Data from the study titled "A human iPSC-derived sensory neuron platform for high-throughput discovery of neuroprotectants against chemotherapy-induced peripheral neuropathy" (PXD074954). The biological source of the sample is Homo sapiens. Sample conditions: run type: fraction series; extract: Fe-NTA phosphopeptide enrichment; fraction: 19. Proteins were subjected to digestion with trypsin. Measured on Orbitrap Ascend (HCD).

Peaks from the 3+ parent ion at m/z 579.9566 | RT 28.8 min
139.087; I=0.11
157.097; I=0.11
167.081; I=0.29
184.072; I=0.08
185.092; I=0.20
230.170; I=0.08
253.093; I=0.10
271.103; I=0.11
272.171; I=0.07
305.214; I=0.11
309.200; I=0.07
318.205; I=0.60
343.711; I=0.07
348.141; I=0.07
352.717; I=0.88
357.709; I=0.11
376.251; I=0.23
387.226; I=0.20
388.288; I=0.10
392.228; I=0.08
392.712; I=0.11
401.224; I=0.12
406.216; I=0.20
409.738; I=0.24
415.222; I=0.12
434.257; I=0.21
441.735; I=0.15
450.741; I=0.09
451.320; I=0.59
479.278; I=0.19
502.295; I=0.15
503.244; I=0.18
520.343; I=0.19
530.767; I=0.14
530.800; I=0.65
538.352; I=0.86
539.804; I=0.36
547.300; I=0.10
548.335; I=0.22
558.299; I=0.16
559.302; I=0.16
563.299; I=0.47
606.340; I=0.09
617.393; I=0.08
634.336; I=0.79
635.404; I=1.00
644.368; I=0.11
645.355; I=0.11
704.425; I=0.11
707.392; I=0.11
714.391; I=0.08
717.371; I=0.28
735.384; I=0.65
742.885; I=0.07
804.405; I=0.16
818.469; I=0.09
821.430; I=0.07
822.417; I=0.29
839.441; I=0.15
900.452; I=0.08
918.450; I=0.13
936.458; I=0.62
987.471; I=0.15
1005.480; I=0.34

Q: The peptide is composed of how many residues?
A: Its length is 10 residues.

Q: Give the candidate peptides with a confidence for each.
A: [TMTpro]-EEATSNS[Phospho]PSK[TMTpro]
Confidence: very strong

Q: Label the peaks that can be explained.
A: y1 = 451.32 | y2 = 538.35 | y3 = 635.40 | y3 2+ = 318.21 | b1 = 434.26 | b2 = 563.30 | b3 = 634.34 | b4 = 735.38 | b5 = 822.42 | b6 = 936.46 | y2-H2O = 520.34 | y3-H2O = 617.39 | y3-H2O 2+ = 309.20 | y4-H3PO4 = 704.43 | y4-H3PO4 2+ = 352.72 | y5-H3PO4 = 818.47 | y5-H3PO4 2+ = 409.74 | b4-H2O = 717.37 | b5-H2O = 804.41 | b6-H2O = 918.45 | b7-H3PO4 = 1005.48 | a3 = 606.34 | a4 = 707.39 | prec-H3PO4 3+ = 547.30 | internal PS-CO = 157.10 | internal PS-H2O = 167.08 | internal PS = 185.09 | cleaved tag = 305.21

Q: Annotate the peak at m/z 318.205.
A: m/z 318.205 is identified as y3 2+, representing the last 3 residues (PSK), charge 2+.

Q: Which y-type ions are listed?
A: y1, y2 and y3.

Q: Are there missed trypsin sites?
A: The peptide contains none.